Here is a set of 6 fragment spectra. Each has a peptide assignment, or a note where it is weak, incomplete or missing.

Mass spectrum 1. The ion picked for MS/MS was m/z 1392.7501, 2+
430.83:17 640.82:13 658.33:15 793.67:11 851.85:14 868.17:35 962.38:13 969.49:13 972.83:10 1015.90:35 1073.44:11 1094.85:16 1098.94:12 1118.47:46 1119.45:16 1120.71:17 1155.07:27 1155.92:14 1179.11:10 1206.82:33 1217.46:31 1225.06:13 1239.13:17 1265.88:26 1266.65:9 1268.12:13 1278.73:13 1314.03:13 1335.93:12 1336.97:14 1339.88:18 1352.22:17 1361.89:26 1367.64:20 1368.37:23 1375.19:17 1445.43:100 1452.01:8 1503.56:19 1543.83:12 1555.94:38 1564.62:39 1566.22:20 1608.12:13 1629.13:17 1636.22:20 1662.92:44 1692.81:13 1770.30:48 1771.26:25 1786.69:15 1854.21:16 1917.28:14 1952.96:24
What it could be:
  AAGAILINDFYADLASYFPLPTTIVK (90%)
Peak annotations:
430.83 17 unknown
640.82 13 unknown
658.33 15 unknown
793.67 11 unknown
851.85 14 y(8)-NH3
868.17 35 unknown
962.38 13 unknown
969.49 13 unknown
972.83 10 unknown
1015.90 35 y(9)
1073.44 11 unknown
1094.85 16 unknown
1098.94 12 unknown
1118.47 46 unknown
1119.45 16 unknown
1120.71 17 unknown
1155.07 27 unknown
1155.92 14 unknown
1179.11 10 y(10)
1206.82 33 unknown
1217.46 31 unknown
1225.06 13 unknown
1239.13 17 unknown
1265.88 26 y(11)
1266.65 9 unknown
1268.12 13 unknown
1278.73 13 unknown
1314.03 13 unknown
1335.93 12 b(13)
1336.97 14 y(12)
1339.88 18 unknown
1352.22 17 unknown
1361.89 26 unknown
1367.64 20 unknown
1368.37 23 unknown
1375.19 17 unknown
1445.43 100 unknown
1452.01 8 unknown
1503.56 19 unknown
1543.83 12 unknown
1555.94 38 unknown
1564.62 39 unknown
1566.22 20 unknown
1608.12 13 unknown
1629.13 17 unknown
1636.22 20 y(15)
1662.92 44 unknown
1692.81 13 unknown
1770.30 48 b(17)
1771.26 25 b(17) isotope
1786.69 15 unknown
1854.21 16 unknown
1917.28 14 b(18)
1952.96 24 unknown

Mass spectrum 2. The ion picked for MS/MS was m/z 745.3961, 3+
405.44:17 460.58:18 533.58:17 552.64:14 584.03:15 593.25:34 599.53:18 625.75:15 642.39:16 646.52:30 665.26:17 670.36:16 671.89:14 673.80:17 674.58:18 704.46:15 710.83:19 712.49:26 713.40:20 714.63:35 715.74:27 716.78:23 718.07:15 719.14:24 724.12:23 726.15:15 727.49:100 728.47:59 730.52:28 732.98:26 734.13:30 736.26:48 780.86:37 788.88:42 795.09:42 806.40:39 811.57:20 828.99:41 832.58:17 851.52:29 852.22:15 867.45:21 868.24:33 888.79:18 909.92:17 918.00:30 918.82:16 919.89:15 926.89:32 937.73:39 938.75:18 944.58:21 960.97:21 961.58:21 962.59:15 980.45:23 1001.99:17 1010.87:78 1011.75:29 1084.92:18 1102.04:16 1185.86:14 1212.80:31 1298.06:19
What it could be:
  TIVSGLDAAEQVLQYLQGSGGK (90%)
Peak annotations:
405.44 17 y(8)^2+ or y(5)
460.58 18 unknown
533.58 17 unknown
552.64 14 unknown
584.03 15 b(12)-H2O^2+
593.25 34 b(12)^2+
599.53 18 unknown
625.75 15 unknown
642.39 16 unknown
646.52 30 y(7)
665.26 17 unknown
670.36 16 unknown
671.89 14 unknown
673.80 17 unknown
674.58 18 unknown
704.46 15 unknown
710.83 19 unknown
712.49 26 unknown
713.40 20 unknown
714.63 35 unknown
715.74 27 unknown
716.78 23 unknown
718.07 15 unknown
719.14 24 unknown
724.12 23 unknown
726.15 15 unknown
727.49 100 unknown
728.47 59 unknown
730.52 28 unknown
732.98 26 unknown
734.13 30 unknown
736.26 48 unknown
780.86 37 unknown
788.88 42 unknown
795.09 42 b(15)^2+
806.40 39 unknown
811.57 20 unknown
828.99 41 unknown
832.58 17 y(16)^2+
851.52 29 b(16)^2+
852.22 15 unknown
867.45 21 unknown
868.24 33 unknown
888.79 18 unknown
909.92 17 unknown
918.00 30 unknown
918.82 16 unknown
919.89 15 unknown
926.89 32 unknown
937.73 39 y(9)
938.75 18 y(9) isotope
944.58 21 unknown
960.97 21 y(19)^2+
961.58 21 unknown
962.59 15 unknown
980.45 23 unknown
1001.99 17 unknown
1010.87 78 y(20)^2+
1011.75 29 unknown
1084.92 18 unknown
1102.04 16 unknown
1185.86 14 unknown
1212.80 31 unknown
1298.06 19 unknown

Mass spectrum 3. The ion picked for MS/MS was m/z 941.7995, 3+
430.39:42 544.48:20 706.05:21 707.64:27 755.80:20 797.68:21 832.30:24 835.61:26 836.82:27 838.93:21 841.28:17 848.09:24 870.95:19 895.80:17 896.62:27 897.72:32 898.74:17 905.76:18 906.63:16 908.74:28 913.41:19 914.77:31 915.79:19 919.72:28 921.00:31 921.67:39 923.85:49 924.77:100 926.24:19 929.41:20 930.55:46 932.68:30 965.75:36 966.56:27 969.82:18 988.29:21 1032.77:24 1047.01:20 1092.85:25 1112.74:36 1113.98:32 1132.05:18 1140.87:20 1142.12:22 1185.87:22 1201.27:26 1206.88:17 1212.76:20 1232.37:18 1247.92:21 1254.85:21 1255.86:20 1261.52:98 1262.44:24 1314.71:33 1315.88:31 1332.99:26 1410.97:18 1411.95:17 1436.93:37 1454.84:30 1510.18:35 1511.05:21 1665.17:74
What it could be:
  VVIAGLSNDYSQYVTTFEEYQIQR (90%)
Peak annotations:
430.39 42 unknown
544.48 20 y(4)
706.05 21 b(13)^2+
707.64 27 y(5)
755.80 20 b(14)^2+
797.68 21 unknown
832.30 24 unknown
835.61 26 unknown
836.82 27 y(6)
838.93 21 unknown
841.28 17 unknown
848.09 24 unknown
870.95 19 unknown
895.80 17 unknown
896.62 27 y(14)^2+
897.72 32 unknown
898.74 17 unknown
905.76 18 unknown
906.63 16 unknown
908.74 28 unknown
913.41 19 unknown
914.77 31 unknown
915.79 19 unknown
919.72 28 unknown
921.00 31 unknown
921.67 39 unknown
923.85 49 unknown
924.77 100 unknown
926.24 19 unknown
929.41 20 unknown
930.55 46 unknown
932.68 30 unknown
965.75 36 y(7)
966.56 27 y(7) isotope
969.82 18 unknown
988.29 21 unknown
1032.77 24 b(10)
1047.01 20 unknown
1092.85 25 y(17)^2+
1112.74 36 y(8)
1113.98 32 unknown
1132.05 18 unknown
1140.87 20 b(20)^2+
1142.12 22 unknown
1185.87 22 unknown
1201.27 26 unknown
1206.88 17 unknown
1212.76 20 unknown
1232.37 18 unknown
1247.92 21 b(12)
1254.85 21 unknown
1255.86 20 unknown
1261.52 98 b(22)^2+
1262.44 24 unknown
1314.71 33 y(10)
1315.88 31 y(10) isotope
1332.99 26 unknown
1410.97 18 b(13)
1411.95 17 b(13) isotope
1436.93 37 unknown
1454.84 30 unknown
1510.18 35 b(14)
1511.05 21 b(14) isotope
1665.17 74 unknown

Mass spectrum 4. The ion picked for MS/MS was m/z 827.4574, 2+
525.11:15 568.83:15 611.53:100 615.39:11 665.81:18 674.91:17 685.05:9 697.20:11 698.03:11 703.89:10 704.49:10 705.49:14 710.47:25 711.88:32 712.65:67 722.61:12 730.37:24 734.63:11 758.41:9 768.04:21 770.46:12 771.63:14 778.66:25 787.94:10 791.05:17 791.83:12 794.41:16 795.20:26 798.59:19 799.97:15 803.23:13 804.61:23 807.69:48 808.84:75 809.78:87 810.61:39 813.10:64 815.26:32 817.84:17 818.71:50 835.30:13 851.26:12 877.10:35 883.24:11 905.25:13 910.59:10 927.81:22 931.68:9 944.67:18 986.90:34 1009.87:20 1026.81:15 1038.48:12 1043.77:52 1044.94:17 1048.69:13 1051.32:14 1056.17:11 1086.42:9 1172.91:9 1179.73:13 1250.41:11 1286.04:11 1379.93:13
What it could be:
  VVIGLYGNQVPHTTR (90%)
Peak annotations:
525.11 15 unknown
568.83 15 unknown
611.53 100 y(5)
615.39 11 unknown
665.81 18 unknown
674.91 17 unknown
685.05 9 unknown
697.20 11 unknown
698.03 11 unknown
703.89 10 unknown
704.49 10 unknown
705.49 14 unknown
710.47 25 y(6)
711.88 32 unknown
712.65 67 unknown
722.61 12 unknown
730.37 24 unknown
734.63 11 unknown
758.41 9 unknown
768.04 21 unknown
770.46 12 unknown
771.63 14 unknown
778.66 25 unknown
787.94 10 unknown
791.05 17 unknown
791.83 12 unknown
794.41 16 unknown
795.20 26 unknown
798.59 19 b(8)-H2O
799.97 15 unknown
803.23 13 unknown
804.61 23 unknown
807.69 48 unknown
808.84 75 unknown
809.78 87 unknown
810.61 39 unknown
813.10 64 unknown
815.26 32 unknown
817.84 17 unknown
818.71 50 parent-H2O^2+
835.30 13 unknown
851.26 12 unknown
877.10 35 unknown
883.24 11 unknown
905.25 13 unknown
910.59 10 unknown
927.81 22 unknown
931.68 9 unknown
944.67 18 b(9)
986.90 34 unknown
1009.87 20 unknown
1026.81 15 b(10)-NH3
1038.48 12 unknown
1043.77 52 b(10)
1044.94 17 b(10) isotope
1048.69 13 unknown
1051.32 14 unknown
1056.17 11 unknown
1086.42 9 unknown
1172.91 9 y(10)
1179.73 13 unknown
1250.41 11 unknown
1286.04 11 unknown
1379.93 13 unknown

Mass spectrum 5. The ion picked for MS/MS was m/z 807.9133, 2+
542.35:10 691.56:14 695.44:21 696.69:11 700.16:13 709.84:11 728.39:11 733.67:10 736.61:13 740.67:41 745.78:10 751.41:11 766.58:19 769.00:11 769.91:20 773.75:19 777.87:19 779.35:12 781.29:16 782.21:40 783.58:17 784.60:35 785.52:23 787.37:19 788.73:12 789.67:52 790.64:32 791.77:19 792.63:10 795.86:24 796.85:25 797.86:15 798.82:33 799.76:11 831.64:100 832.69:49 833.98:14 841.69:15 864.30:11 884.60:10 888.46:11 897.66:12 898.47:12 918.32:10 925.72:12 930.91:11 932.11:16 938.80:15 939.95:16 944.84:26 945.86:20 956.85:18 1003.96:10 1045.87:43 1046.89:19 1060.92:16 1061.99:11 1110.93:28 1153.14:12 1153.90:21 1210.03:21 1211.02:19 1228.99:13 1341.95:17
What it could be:
  YADGYTLPDFIALR (60%)
  none of these (40%)
Peak annotations:
542.35 10 a(5)
691.56 14 unknown
695.44 21 unknown
696.69 11 unknown
700.16 13 unknown
709.84 11 unknown
728.39 11 unknown
733.67 10 unknown
736.61 13 unknown
740.67 41 unknown
745.78 10 unknown
751.41 11 unknown
766.58 19 b(7)-H2O
769.00 11 unknown
769.91 20 unknown
773.75 19 unknown
777.87 19 unknown
779.35 12 unknown
781.29 16 unknown
782.21 40 unknown
783.58 17 unknown
784.60 35 b(7)
785.52 23 unknown
787.37 19 unknown
788.73 12 unknown
789.67 52 unknown
790.64 32 unknown
791.77 19 unknown
792.63 10 unknown
795.86 24 unknown
796.85 25 unknown
797.86 15 unknown
798.82 33 parent-H2O^2+
799.76 11 unknown
831.64 100 y(7)
832.69 49 y(7) isotope
833.98 14 unknown
841.69 15 unknown
864.30 11 unknown
884.60 10 unknown
888.46 11 unknown
897.66 12 unknown
898.47 12 unknown
918.32 10 unknown
925.72 12 unknown
930.91 11 unknown
932.11 16 unknown
938.80 15 unknown
939.95 16 unknown
944.84 26 y(8)
945.86 20 y(8) isotope
956.85 18 unknown
1003.96 10 unknown
1045.87 43 y(9)
1046.89 19 y(9) isotope
1060.92 16 unknown
1061.99 11 unknown
1110.93 28 unknown
1153.14 12 unknown
1153.90 21 unknown
1210.03 21 unknown
1211.02 19 unknown
1228.99 13 unknown
1341.95 17 unknown

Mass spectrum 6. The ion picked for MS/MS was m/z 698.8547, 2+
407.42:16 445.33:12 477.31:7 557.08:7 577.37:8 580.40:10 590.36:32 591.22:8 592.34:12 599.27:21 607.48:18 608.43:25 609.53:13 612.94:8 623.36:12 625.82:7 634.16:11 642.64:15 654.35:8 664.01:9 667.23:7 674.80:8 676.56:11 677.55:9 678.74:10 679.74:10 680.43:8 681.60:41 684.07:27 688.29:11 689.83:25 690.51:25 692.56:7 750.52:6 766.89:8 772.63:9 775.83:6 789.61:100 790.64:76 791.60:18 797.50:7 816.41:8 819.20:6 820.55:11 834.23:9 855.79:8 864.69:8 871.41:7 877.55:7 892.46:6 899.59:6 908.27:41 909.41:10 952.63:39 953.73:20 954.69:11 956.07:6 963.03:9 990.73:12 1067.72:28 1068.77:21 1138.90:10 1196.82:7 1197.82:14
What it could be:
  LSEDYPDAVFLK (99%)
Peak annotations:
407.42 16 y(3)
445.33 12 b(4)
477.31 7 unknown
557.08 7 unknown
577.37 8 y(5)
580.40 10 a(5)
590.36 32 b(5)-H2O
591.22 8 b(5)-H2O isotope
592.34 12 unknown
599.27 21 unknown
607.48 18 unknown
608.43 25 b(5)
609.53 13 b(5) isotope
612.94 8 unknown
623.36 12 unknown
625.82 7 unknown
634.16 11 unknown
642.64 15 y(11)^2+
654.35 8 unknown
664.01 9 unknown
667.23 7 unknown
674.80 8 unknown
676.56 11 unknown
677.55 9 unknown
678.74 10 unknown
679.74 10 unknown
680.43 8 unknown
681.60 41 unknown
684.07 27 unknown
688.29 11 unknown
689.83 25 unknown
690.51 25 unknown
692.56 7 y(6)
750.52 6 unknown
766.89 8 unknown
772.63 9 unknown
775.83 6 unknown
789.61 100 y(7)
790.64 76 unknown
791.60 18 unknown
797.50 7 unknown
816.41 8 unknown
819.20 6 unknown
820.55 11 b(7)
834.23 9 unknown
855.79 8 unknown
864.69 8 unknown
871.41 7 unknown
877.55 7 unknown
892.46 6 unknown
899.59 6 unknown
908.27 41 unknown
909.41 10 unknown
952.63 39 y(8)
953.73 20 y(8) isotope
954.69 11 unknown
956.07 6 unknown
963.03 9 unknown
990.73 12 unknown
1067.72 28 y(9)
1068.77 21 y(9) isotope
1138.90 10 unknown
1196.82 7 y(10)
1197.82 14 unknown

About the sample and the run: Organism: Selaginella moellendorffii. Peptides were generated by digestion with trypsin. The experiment used Orbitrap Fusion Lumos as its mass spectrometer. Low-resolution MS/MS; allow 0.5 m/z on fragment masses.